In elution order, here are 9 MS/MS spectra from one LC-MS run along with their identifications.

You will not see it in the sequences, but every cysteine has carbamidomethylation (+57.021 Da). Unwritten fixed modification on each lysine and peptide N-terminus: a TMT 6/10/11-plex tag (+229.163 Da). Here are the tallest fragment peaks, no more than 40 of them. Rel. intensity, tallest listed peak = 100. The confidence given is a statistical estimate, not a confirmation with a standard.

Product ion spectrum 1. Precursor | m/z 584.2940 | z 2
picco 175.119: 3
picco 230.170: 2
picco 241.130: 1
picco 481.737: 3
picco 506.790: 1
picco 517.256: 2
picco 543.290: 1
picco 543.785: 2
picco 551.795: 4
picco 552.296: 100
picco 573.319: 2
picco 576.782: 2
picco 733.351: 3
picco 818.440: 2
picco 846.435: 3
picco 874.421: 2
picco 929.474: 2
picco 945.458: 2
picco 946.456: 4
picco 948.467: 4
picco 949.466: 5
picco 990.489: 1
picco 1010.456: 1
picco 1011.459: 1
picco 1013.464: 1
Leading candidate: SQQCLM(ox)R (high)
Modifications: oxidation on M6
Formula: C43[13C]4H83N14[15N]O15S2
Share of listed intensity explained: 75%
From protein: Acrosin-binding protein (ACRBP, Q8NEB7)
Taxon: Homo sapiens
Fragment matches: 175.119 [y1], 230.170 [intact tag], 552.296 [precursor-CH4SO++], 573.319 [b3], 733.351 [b4], 818.440 [a5], 846.435 [b5], 929.474 [b6-CH4SO]

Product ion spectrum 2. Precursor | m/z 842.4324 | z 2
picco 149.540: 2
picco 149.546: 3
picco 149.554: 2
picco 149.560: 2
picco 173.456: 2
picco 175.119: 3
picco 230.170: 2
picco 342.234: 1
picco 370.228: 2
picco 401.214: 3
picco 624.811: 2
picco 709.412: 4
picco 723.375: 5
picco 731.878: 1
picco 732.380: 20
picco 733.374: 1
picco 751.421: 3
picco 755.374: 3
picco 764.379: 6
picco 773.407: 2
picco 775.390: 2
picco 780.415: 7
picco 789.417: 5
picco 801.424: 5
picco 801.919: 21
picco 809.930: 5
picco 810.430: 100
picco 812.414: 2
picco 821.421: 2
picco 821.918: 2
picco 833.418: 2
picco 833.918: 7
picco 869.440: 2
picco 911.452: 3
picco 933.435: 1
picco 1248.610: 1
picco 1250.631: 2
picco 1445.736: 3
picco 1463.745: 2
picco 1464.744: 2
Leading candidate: GM(ox)PLECPPRPER (high)
Modifications: oxidation on M2
Formula: C68[13C]4H119N20[15N]O21S2
Share of listed intensity explained: 58%
From protein: Sperm microtubule inner protein 6 (SPMIP6, Q8NCR6)
Taxon: Homo sapiens
Fragment matches: 175.119 [y1], 230.170 [intact tag], 370.228 [b2-CH4SO], 401.214 [y3], 709.412 [b5-CH4SO], 751.421 [y6], 755.374 [b11++], 773.407 [b5], 810.430 [precursor-CH4SO++], 833.418 [precursor-H2O++], 833.918 [precursor-NH3++], 869.440 [b6-CH4SO], 911.452 [y7], 933.435 [b6], 1250.631 [y10], 1445.736 [b11-CH4SO]

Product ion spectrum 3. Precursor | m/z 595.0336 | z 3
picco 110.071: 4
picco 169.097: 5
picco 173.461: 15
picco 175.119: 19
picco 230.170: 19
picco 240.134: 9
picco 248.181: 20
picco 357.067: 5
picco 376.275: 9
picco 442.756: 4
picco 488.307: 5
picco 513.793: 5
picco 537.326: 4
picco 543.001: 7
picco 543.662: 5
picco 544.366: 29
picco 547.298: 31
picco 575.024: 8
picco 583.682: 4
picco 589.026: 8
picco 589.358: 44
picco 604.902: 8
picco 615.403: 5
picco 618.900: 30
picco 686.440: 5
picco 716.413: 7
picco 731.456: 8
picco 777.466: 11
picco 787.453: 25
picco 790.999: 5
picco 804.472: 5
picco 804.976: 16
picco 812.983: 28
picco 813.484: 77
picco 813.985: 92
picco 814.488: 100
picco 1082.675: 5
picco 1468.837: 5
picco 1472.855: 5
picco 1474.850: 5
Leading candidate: KYKEPQFR (high)
Modifications: only the fixed ones
Formula: C75[13C]12H138N17[15N]3O19
Share of listed intensity explained: 23%
From protein: Adenylate kinase 9 (AK9, Q5TCS8)
Taxon: Homo sapiens
Fragment matches: 175.119 [y1], 230.170 [intact tag], 547.298 [y4], 589.026 [precursor-H2O+++], 589.358 [precursor-NH3+++], 618.900 [b4++], 731.456 [b6++]

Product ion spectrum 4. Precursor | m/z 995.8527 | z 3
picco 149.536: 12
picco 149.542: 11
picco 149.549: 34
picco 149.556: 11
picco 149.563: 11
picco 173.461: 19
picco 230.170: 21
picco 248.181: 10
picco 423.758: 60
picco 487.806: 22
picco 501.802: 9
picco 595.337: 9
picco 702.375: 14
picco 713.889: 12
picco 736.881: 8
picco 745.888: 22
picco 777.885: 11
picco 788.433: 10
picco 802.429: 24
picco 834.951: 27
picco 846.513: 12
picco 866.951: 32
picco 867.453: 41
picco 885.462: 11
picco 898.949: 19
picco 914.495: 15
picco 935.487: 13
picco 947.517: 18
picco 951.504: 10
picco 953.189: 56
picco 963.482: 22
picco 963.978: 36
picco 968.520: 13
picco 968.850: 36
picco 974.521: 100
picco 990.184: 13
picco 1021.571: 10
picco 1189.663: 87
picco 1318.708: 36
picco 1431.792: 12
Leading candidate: SGKDGVM(ox)GM(ox)NSIEPAKETTTNV (high)
Modifications: oxidation on M7 and oxidation on M9
Formula: C116[13C]12H216N29[15N]3O44S2
Share of listed intensity explained: 42%
From protein: Solute carrier family 2, facilitated glucose transporter member 14 (SLC2A14, Q8TDB8)
Taxon: Homo sapiens
Fragment matches: 230.170 [intact tag], 423.758 [b4++], 501.802 [b6++], 595.337 [y9++], 777.885 [b11++], 846.513 [b4], 898.949 [b13++], 974.521 [precursor-CH4SO+++], 990.184 [precursor-NH3+++], 1021.571 [y7], 1189.663 [y9], 1318.708 [y10], 1431.792 [y11]

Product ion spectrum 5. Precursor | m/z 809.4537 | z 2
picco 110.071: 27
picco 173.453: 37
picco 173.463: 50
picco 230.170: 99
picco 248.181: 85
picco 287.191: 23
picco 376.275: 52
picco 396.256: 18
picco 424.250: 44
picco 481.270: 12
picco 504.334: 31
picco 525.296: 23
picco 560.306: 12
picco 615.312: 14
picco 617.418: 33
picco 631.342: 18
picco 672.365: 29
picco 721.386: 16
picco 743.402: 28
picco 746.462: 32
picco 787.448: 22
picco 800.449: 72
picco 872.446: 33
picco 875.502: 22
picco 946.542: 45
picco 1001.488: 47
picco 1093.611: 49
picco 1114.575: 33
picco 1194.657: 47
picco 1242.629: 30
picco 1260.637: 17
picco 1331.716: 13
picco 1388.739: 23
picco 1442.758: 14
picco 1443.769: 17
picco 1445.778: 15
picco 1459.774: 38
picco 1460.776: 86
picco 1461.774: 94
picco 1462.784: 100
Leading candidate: GHTFAEELQK (very high)
Modifications: only the fixed ones
Formula: C67[13C]8H118N16[15N]2O21
Share of listed intensity explained: 55%
From protein: Corrinoid adenosyltransferase MMAB (MMAB, Q96EY8)
Taxon: Homo sapiens
Fragment matches: 110.071 [imm H], 230.170 [intact tag], 287.191 [b1], 376.275 [y1], 396.256 [a2], 424.250 [b2], 504.334 [y2], 525.296 [b3], 617.418 [y3], 672.365 [b4], 743.402 [b5], 746.462 [y4], 800.449 [precursor-H2O++], 872.446 [b6], 875.502 [y5], 946.542 [y6], 1001.488 [b7], 1093.611 [y7], 1114.575 [b8], 1194.657 [y8], 1242.629 [b9], 1331.716 [y9]

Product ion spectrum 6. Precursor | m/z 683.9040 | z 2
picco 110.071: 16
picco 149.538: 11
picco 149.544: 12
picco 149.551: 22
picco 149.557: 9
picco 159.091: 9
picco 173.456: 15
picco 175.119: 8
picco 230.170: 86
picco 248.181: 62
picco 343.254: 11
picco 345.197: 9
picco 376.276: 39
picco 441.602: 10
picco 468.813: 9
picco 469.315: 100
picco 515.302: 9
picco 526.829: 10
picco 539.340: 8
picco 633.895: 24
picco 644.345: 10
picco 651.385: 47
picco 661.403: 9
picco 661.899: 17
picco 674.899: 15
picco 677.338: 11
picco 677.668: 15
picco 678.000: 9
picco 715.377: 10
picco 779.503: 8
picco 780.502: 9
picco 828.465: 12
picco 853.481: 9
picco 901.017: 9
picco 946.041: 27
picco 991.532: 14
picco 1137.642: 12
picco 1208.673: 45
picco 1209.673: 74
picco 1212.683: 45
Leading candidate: DAVEALYK (high)
Modifications: only the fixed ones
Formula: C57[13C]8H105N11[15N]2O18
Share of listed intensity explained: 24%
From protein: Carboxypeptidase A5 (CPA5, Q8WXQ8)
Taxon: Homo sapiens
Fragment matches: 230.170 [intact tag], 345.197 [b1], 376.276 [y1], 515.302 [b3], 539.340 [y2], 644.345 [b4], 674.899 [precursor-H2O++], 715.377 [b5], 828.465 [b6], 991.532 [b7]

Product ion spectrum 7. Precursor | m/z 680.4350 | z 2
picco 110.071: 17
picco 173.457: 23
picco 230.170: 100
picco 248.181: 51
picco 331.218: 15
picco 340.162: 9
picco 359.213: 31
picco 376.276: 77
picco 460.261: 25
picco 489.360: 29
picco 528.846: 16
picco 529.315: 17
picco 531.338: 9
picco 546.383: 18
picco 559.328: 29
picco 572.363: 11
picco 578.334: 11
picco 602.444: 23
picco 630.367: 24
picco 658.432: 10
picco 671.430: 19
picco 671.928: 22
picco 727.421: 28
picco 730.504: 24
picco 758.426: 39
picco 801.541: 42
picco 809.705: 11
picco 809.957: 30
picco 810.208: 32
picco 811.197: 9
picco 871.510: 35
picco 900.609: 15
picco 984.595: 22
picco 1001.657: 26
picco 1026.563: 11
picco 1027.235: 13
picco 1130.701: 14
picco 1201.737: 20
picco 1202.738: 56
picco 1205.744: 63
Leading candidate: ETVAQLLK (very high)
Modifications: only the fixed ones
Formula: C56[13C]8H112N12[15N]2O17
Share of listed intensity explained: 56%
From protein: Translin-associated factor X-interacting protein 1 (TSNAXIP1, Q2TAA8)
Taxon: Homo sapiens
Fragment matches: 230.170 [intact tag], 331.218 [a1], 359.213 [b1], 376.276 [y1], 460.261 [b2], 489.360 [y2], 531.338 [a3], 559.328 [b3], 602.444 [y3], 630.367 [b4], 671.430 [precursor-H2O++], 671.928 [precursor-NH3++], 730.504 [y4], 758.426 [b5], 801.541 [y5], 871.510 [b6], 900.609 [y6], 984.595 [b7], 1001.657 [y7]

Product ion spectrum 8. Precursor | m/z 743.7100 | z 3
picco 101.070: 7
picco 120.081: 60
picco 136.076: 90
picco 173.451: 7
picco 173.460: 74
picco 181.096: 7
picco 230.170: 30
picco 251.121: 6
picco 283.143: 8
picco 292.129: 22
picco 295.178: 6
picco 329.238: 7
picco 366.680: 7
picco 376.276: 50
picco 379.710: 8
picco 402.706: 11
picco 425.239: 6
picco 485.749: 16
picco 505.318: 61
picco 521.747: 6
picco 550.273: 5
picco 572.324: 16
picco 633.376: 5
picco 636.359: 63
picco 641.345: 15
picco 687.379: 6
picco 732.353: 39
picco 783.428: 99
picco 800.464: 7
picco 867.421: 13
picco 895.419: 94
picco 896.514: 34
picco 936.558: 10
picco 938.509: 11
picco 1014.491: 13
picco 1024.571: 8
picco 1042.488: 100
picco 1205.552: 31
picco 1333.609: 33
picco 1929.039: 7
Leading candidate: VQDCYFYQIFMEK (very high)
Modifications: only the fixed ones
Formula: C98[13C]8H155N19[15N]2O27S2
Share of listed intensity explained: 79%
From protein: Ubiquitin carboxyl-terminal hydrolase CYLD (CYLD, Q9NQC7)
Taxon: Homo sapiens
Fragment matches: 101.070 [imm Q], 120.081 [imm F], 136.076 [imm Y], 230.170 [intact tag], 292.129 [int YQ], 329.238 [b1], 376.276 [y1], 505.318 [y2], 572.324 [b3], 636.359 [y3], 732.353 [b4], 783.428 [y4], 867.421 [a5], 895.419 [b5], 896.514 [y5], 1014.491 [a6], 1024.571 [y6], 1042.488 [b6], 1205.552 [b7], 1333.609 [b8]

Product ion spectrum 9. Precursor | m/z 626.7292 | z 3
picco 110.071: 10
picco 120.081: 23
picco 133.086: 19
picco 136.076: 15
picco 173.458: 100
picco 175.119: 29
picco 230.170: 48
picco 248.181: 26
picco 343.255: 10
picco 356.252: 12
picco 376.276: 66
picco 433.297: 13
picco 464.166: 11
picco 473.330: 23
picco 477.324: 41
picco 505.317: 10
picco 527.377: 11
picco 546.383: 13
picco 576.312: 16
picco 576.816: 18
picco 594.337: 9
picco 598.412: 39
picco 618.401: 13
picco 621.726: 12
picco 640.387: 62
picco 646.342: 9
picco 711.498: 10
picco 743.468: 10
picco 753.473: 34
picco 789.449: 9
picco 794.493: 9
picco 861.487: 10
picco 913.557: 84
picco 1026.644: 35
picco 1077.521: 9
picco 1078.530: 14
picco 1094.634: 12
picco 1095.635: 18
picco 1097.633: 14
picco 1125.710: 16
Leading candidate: IALALSDLVIYTK (very high)
Modifications: only the fixed ones
Formula: C83[13C]8H154N16[15N]2O23
Share of listed intensity explained: 50%
From protein: 1-phosphatidylinositol 4,5-bisphosphate phosphodiesterase zeta-1 (PLCZ1, Q86YW0)
Taxon: Homo sapiens
Fragment matches: 136.076 [imm Y], 230.170 [intact tag], 343.255 [b1], 376.276 [y1], 477.324 [y2], 527.377 [b3], 598.412 [b4], 640.387 [y3], 711.498 [b5], 753.473 [y4], 913.557 [b7], 1026.644 [b8], 1125.710 [b9]

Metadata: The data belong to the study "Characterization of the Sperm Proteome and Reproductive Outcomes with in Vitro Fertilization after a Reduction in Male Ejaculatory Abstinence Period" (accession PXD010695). The sample was prepared from Homo sapiens. Experimental condition: material: sperm from semen; clinical group: normal. Proteolysis: trypsin. Instrument: Orbitrap Fusion, HCD.